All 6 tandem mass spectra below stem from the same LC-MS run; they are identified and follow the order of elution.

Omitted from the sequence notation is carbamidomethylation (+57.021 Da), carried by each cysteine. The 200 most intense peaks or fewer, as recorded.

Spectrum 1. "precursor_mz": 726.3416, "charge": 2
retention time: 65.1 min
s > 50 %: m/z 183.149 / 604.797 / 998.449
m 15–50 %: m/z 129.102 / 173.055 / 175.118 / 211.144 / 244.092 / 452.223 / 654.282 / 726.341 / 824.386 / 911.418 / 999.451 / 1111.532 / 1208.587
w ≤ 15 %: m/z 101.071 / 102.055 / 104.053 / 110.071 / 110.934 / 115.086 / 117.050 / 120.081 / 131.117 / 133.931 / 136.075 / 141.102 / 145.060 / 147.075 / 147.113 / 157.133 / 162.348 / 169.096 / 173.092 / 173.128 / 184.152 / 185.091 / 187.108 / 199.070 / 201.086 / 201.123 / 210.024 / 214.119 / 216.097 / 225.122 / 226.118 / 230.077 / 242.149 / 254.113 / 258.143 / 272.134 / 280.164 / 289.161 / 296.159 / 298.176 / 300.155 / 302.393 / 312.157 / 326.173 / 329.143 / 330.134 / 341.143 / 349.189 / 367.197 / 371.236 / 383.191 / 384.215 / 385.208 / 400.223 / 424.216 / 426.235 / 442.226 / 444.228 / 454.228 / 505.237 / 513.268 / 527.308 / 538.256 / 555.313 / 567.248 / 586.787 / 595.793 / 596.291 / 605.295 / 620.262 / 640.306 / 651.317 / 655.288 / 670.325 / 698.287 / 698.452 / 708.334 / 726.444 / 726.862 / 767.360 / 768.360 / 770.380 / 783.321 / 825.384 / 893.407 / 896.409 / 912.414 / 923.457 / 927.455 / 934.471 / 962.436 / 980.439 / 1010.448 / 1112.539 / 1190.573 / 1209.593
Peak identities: 175.118 = y1 +R, 289.161 = y2 +N, 452.223 = y3 +Y, 567.248 = y4 +D, 654.282 = y5 +S, 767.360 = y6 +I, 824.386 = y7 +G, 911.418 = y8 +S, 998.449 = y9 +S, 1111.532 = y10 +L, 1208.587 = y11 +P, 604.797 = y11^2+, 173.055 = b2 +DG, 244.092 = b3 +A, 341.143 = b4 +P, 454.228 = b5 +L, 272.134 = y2-NH3, 893.407 = y8-H2O, 980.439 = y9-H2O, 1190.573 = y11-H2O, 595.793 = y11-H2O^2+, 145.060 = a2, 216.097 = a3, 426.235 = a5, 726.341 = parent^2+, 141.102 = internal AP-CO, 169.096 = internal AP, 173.128 = internal LS-CO, 183.149 = internal PL-CO, 201.123 = internal LS, 211.144 = internal PL, 226.118 = internal GAP, 258.143 = internal SGI, 280.164 = internal PLS-H2O, 298.176 = internal PLS, 385.208 = internal PLSS, 442.226 = internal PLSSG, 555.313 = internal PLSSGI, 136.075 = immonium Y, 184.152 = internal PL-CO iso1, 596.291 = y11-H2O^2+ iso1, 605.295 = y11^2+ iso1, 655.288 = y5 iso1, 768.360 = y6 iso1, 825.384 = y7 iso1, 912.414 = y8 iso1, 999.451 = y9 iso1, 1112.539 = y10 iso1, 1209.593 = y11 iso1
Best match: DGAPLSSGISDYNR [confident]
Modifications: none
Chemical formula: C60H94N18O24
Theoretical neutral mass: 1450.6688 Da
Intensity explained: 75%
Backbone bonds with an ion: 12 of 13
Protein: Protein sidekick-2 (Sdk2, Q6V4S5)
Residues whose order the peaks leave open: D1-G2

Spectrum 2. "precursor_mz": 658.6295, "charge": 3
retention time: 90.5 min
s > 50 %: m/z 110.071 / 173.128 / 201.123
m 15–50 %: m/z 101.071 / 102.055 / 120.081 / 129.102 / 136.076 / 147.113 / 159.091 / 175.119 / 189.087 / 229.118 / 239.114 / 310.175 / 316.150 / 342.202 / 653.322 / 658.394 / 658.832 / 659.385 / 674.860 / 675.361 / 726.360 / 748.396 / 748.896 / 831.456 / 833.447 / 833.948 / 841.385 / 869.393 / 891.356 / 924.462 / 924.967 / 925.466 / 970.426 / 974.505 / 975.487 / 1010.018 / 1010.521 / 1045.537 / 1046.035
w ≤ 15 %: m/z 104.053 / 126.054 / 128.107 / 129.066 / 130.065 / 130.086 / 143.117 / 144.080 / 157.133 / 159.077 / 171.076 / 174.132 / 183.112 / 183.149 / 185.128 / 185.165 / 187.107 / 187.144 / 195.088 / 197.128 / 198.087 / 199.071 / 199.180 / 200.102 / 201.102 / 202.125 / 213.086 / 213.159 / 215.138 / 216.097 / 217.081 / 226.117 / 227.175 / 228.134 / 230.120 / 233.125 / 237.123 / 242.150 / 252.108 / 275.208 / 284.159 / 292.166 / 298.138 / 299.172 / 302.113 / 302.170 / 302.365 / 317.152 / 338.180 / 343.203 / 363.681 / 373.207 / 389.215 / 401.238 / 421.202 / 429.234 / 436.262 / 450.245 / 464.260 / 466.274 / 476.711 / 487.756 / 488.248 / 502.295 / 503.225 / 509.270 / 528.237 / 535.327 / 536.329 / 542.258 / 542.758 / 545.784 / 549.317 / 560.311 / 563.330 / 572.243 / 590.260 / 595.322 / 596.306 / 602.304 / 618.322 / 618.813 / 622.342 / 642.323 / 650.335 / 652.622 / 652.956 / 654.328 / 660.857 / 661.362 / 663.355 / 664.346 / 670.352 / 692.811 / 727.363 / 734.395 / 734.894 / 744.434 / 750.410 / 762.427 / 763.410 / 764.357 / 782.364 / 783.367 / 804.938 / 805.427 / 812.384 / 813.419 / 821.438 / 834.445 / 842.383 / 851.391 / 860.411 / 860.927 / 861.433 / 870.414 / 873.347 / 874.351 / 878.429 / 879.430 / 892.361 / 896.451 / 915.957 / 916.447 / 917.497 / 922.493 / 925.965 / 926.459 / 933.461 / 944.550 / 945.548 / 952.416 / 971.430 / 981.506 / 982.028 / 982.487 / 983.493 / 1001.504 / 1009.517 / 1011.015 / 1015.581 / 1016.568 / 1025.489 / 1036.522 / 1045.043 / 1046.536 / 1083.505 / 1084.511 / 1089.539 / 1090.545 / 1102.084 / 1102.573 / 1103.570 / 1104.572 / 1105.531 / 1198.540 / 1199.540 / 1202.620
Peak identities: 175.119 = y1 +R, 338.180 = y2 +Y, 466.274 = y3 +K, 595.322 = y4 +E, 726.360 = y5 +M, 363.681 = y5^2+, 841.385 = y6 +D, 421.202 = y6^2+, 970.426 = y7 +E, 1083.505 = y8 +L, 542.258 = y8^2+, 1198.540 = y9 +D, 692.811 = y10^2+ +W, 239.114 = b2 +HT, 503.225 = b4 +YT, 252.108 = b4^2+, 590.260 = b5 +S, 891.356 = b7 +WD, 952.416 = y7-H2O, 476.711 = y7-H2O^2+, 572.243 = b5-H2O, 873.347 = b7-H2O, 652.622 = parent-H2O^3+, 652.956 = parent-NH3^3+, 102.055 = immonium E, 104.053 = immonium M, 110.071 = immonium H, 136.076 = immonium Y, 159.091 = immonium W, 542.758 = y8^2+ iso1, 727.363 = y5 iso1, 842.383 = y6 iso1, 874.351 = b7-H2O iso1, 892.361 = b7 iso1, 971.430 = y7 iso1, 1084.511 = y8 iso1, 1199.540 = y9 iso1
Best match: HTYTSWDLEDMEKYR [confident]
Modifications: none
Chemical formula: C87H124N22O29S
Theoretical neutral mass: 1972.8625 Da
Intensity explained: 19%
Backbone bonds with an ion: 12 of 14
Residues whose order the peaks leave open: H1-T2, Y3-T4
Looks chimeric with: LVNHVSSMRPNIFLGVSEGSAQYK (4+), giving 147.113 = y1, 213.159 = b2, 310.175 = y2, 464.260 = b4, 509.270 = y4, 563.330 = b5, 596.306 = y5, 653.322 = y6, 782.364 = y7, 869.393 = y8, 1025.489 = y10

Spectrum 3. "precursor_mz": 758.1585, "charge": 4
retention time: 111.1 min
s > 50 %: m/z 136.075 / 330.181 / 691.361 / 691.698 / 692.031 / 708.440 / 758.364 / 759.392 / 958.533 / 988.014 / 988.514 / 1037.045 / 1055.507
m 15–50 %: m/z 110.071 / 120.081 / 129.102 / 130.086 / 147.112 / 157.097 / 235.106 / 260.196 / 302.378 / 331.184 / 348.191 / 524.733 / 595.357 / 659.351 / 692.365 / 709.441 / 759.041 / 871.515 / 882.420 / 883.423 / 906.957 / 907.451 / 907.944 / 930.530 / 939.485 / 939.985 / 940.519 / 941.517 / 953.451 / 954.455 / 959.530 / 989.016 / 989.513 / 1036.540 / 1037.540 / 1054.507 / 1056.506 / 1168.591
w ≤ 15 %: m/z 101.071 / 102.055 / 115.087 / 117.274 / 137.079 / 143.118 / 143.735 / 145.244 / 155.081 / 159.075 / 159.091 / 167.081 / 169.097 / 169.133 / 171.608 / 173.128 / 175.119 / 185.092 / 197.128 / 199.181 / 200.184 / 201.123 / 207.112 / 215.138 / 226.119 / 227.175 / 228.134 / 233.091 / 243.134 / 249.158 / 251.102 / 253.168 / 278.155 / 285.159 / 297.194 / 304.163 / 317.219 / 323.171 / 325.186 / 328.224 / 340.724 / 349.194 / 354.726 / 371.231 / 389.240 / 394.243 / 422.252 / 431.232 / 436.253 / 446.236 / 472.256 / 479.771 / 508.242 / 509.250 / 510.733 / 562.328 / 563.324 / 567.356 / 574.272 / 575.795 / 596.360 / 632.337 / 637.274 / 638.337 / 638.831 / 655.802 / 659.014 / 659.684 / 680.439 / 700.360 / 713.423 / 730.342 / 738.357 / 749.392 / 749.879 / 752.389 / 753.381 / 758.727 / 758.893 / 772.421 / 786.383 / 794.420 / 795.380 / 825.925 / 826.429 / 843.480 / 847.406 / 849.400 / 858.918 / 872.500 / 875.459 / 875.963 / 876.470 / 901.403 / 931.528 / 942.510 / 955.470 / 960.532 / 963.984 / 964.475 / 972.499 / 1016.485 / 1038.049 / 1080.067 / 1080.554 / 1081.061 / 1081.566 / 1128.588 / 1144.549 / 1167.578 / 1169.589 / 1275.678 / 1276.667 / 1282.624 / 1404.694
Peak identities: 147.112 = y1 +K, 260.196 = y2 +L, 389.240 = y3 +E, 794.420 = y6 +EYL, 1275.678 = y10, 638.337 = y10^2+, 1404.694 = y11 +E, 752.389 = y12^2+ +V, 825.925 = y13^2+ +F, 875.459 = y14^2+ +V, 939.485 = y16^2+ +GA, 988.014 = y17^2+ +P, 659.014 = y17^3+, 1036.540 = y18^2+ +P, 691.361 = y18^3+, 1080.067 = y19^2+ +S, 595.357 = b5, 708.440 = b6 +L, 354.726 = b6^2+, 871.515 = b7 +Y, 436.253 = b7^2+, 958.533 = b8 +S, 479.771 = b8^2+, 129.102 = y1-H2O, 130.086 = y1-NH3, 371.231 = y3-H2O, 253.168 = b2-NH3, 940.519 = b8-H2O, 632.337 = b12-NH3^2+, 567.356 = a5, 680.439 = a6, 930.530 = a8, 226.119 = internal PGA, 228.134 = internal GAV, 323.171 = internal PPGA, 325.186 = internal PGAV, 472.256 = internal PGAVF, 102.055 = immonium E, 120.081 = immonium F, 136.075 = immonium Y, 137.079 = immonium Y iso1, 596.360 = b5 iso1, 638.831 = y10^2+ iso1, 659.351 = y17^3+ iso1, 659.684 = y17^3+ iso2, 691.698 = y18^3+ iso1, 692.031 = y18^3+ iso2, 692.365 = y18^3+ iso3, 709.441 = b6 iso1, 826.429 = y13^2+ iso1, 875.963 = y14^2+ iso1, 876.470 = y14^2+ iso2, 931.528 = a8 iso1, 939.985 = y16^2+ iso1, 941.517 = b8-H2O iso1, 942.510 = b8-H2O iso2, 959.530 = b8 iso1, 960.532 = b8 iso2, 988.514 = y17^2+ iso1, 989.016 = y17^2+ iso2, 989.513 = y17^2+ iso3, 1037.045 = y18^2+ iso1, 1037.540 = y18^2+ iso2, 1038.049 = y18^2+ iso3, 1080.554 = y19^2+ iso1, 1081.061 = y19^2+ iso2, 1081.566 = y19^2+ iso3, 1276.667 = y10 iso1
Best match: LREPVLYSPPGAVFVEPNRNEYLELK [confident]
Modifications: none
Chemical formula: C140H217N35O40
Theoretical neutral mass: 3028.6022 Da
Intensity explained: 57%
Backbone bonds with an ion: 15 of 25
Residues whose order the peaks leave open: L1-V5, G11-A12, P17-N20, E21-L23

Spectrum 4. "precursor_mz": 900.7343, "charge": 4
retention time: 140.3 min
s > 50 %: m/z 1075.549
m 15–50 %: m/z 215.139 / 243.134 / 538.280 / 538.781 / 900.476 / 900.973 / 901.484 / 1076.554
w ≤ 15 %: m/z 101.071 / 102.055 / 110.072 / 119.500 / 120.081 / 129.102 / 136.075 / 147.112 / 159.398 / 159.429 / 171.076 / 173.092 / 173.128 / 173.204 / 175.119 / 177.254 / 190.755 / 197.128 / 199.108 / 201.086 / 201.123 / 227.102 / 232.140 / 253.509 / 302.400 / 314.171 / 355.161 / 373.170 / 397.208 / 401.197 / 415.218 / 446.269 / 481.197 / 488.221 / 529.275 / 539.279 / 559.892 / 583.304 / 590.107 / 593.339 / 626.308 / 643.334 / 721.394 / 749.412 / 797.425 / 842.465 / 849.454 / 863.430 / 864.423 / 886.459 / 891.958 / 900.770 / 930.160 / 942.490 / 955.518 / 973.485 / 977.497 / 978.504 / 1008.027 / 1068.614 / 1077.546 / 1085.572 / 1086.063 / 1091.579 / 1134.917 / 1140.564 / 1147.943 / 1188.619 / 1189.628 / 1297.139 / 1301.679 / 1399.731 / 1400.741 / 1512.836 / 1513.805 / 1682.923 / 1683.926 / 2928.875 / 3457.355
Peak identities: 175.119 = y1 +R, 232.140 = y2 +G, 446.269 = y4 +TL, 593.339 = y5 +F, 721.394 = y6 +Q, 849.454 = y7 +Q, 978.504 = y8 +E, 1075.549 = y9 +P, 538.280 = y9^2+, 1188.619 = y10 +I, 1008.027 = y17^2+, 243.134 = b2 +IE, 314.171 = b3 +A, 415.218 = b4 +T, 643.334 = b6 +LD, 842.465 = b23^3+, 529.275 = y9-H2O^2+, 749.412 = y13-H2O^2+, 397.208 = b4-H2O, 215.139 = a2, 173.092 = internal AT, 173.128 = internal SL-CO, 199.108 = internal PE-CO, 201.086 = internal EA, 201.123 = internal SL, 227.102 = internal PE, 355.161 = internal PEQ, 373.170 = internal DSLG, 401.197 = internal ATLD, 101.071 = immonium Q, 102.055 = immonium E, 120.081 = immonium F, 538.781 = y9^2+ iso1, 539.279 = y9^2+ iso2, 1076.554 = y9 iso1, 1077.546 = y9 iso2, 1189.628 = y10 iso1
Best match: IEATLDSLGISDELKEKLEDVLIPEQQFTLGR [fairly confident]
Modifications: none
Chemical formula: C159H263N39O55
Theoretical neutral mass: 3598.8982 Da
Intensity explained: 61%
Backbone bonds with an ion: 14 of 31
Residues whose order the peaks leave open: I1-E2, L5-D6, S7-K15, E16-L22, T29-L30

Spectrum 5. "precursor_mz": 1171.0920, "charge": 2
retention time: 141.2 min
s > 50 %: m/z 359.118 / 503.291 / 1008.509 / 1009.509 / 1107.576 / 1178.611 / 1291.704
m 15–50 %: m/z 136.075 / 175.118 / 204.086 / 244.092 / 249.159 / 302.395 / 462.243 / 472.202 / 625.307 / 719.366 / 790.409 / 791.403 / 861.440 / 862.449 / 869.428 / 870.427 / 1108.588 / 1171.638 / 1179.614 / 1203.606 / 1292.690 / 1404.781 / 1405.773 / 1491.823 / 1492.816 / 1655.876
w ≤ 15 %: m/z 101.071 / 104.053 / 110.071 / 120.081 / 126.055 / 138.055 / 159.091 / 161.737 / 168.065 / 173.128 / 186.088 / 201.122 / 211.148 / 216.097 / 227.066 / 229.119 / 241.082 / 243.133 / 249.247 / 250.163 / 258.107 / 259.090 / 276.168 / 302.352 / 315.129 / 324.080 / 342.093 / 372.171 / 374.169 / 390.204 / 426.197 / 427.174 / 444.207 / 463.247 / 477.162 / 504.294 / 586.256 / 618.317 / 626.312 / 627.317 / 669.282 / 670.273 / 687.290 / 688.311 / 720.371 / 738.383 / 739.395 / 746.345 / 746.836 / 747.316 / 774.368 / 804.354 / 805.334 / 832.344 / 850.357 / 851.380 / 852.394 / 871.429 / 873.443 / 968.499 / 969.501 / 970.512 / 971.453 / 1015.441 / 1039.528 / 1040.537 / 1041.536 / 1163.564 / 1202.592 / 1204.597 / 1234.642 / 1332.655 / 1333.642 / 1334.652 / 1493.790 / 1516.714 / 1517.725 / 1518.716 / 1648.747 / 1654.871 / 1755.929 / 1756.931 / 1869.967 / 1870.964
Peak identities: 175.118 = y1 +R, 276.168 = y2 +T, 503.291 = y5 +GGI, 618.317 = y6 +D, 719.366 = y7 +T, 790.409 = y8 +A, 861.440 = y9 +A, 1008.509 = y10 +F, 1107.576 = y11 +V, 1178.611 = y12 +A, 1291.704 = y13 +L, 1404.781 = y14 +L, 1491.823 = y15 +S, 1654.871 = y16 +Y, 1755.929 = y17 +T, 1869.967 = y18 +N, 244.092 = b2 +DQ, 359.118 = b3 +D, 472.202 = b4 +L, 687.290 = b6 +NT, 850.357 = b7 +Y, 1163.564 = b10 +SLL, 1333.642 = b12 +AV, 1040.537 = y20-H2O^2+, 227.066 = b2-NH3, 342.093 = b3-NH3, 669.282 = b6-H2O, 670.273 = b6-NH3, 832.344 = b7-H2O, 216.097 = a2, 444.207 = a4, 173.128 = internal SL-CO, 201.122 = internal SL, 229.119 = internal DL, 101.071 = immonium Q, 120.081 = immonium F, 136.075 = immonium Y, 504.294 = y5 iso1, 720.371 = y7 iso1, 791.403 = y8 iso1, 862.449 = y9 iso1, 1009.509 = y10 iso1, 1108.588 = y11 iso1, 1179.614 = y12 iso1, 1292.690 = y13 iso1, 1334.652 = b12 iso1, 1405.773 = y14 iso1, 1492.816 = y15 iso1, 1655.876 = y16 iso1, 1756.931 = y17 iso1, 1870.964 = y18 iso1
Best match: DQDLNTYSLLAVFAATDGGITR [confident]
Modifications: none
Chemical formula: C102H161N27O36
Theoretical neutral mass: 2340.1598 Da
Intensity explained: 66%
Backbone bonds with an ion: 18 of 21
Residues whose order the peaks leave open: D1-Q2, G18-I20
Looks chimeric with: YIEQATVHSSMNEMLEEGQEYAVMLYTWR (3+), giving 462.243 = y3, 625.307 = y4, 738.383 = y5, 869.428 = y6, 968.499 = y7, 1039.528 = y8, 1202.592 = y9, 1516.714 = y12

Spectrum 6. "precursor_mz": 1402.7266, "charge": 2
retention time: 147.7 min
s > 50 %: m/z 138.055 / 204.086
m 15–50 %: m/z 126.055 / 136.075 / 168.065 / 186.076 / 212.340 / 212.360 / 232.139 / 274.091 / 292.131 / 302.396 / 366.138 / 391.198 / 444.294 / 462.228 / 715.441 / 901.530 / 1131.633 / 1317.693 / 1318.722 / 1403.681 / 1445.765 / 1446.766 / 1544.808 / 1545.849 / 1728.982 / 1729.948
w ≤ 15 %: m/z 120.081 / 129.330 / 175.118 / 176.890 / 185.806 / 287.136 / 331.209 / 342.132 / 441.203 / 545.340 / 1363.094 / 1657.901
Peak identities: 175.118 = y1 +R, 232.139 = y2 +G, 331.209 = y3 +V, 444.294 = y4 +L, 545.340 = y5 +T, 715.441 = y7 +GL, 901.530 = y9 +SV, 1131.633 = y11 +TE, 1317.693 = y12 +W, 1445.765 = y13 +Q, 1544.808 = y14 +V, 1657.901 = y15 +L, 1728.982 = y16 +A, 391.198 = b3 +VYQ, 462.228 = b4 +A, 287.136 = internal QAS, 342.132 = internal PDE, 441.203 = internal PDEV, 136.075 = immonium Y, 1446.766 = y13 iso1
Best match: VYQASSPDEVALVQWTESVGLTLVGR [confident]
Modifications: none
Chemical formula: C125H198N32O41
Theoretical neutral mass: 2803.4392 Da
Intensity explained: 43%
Backbone bonds with an ion: 15 of 25
Residues whose order the peaks leave open: V1-Q3, S5-V10, T16-E17, S18-V19, G20-L21

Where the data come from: Species listed for the study: Mus musculus and Rattus norvegicus. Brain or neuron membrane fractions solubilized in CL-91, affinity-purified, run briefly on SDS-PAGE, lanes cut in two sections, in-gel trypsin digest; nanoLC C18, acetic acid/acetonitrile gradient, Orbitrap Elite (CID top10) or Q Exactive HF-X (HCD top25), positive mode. The sample: material: brain membrane fraction; treatment: none (input membranes); method: Q Exactive HF-X, HCD top25. Digested with trypsin. Peptide fragmentation: HCD.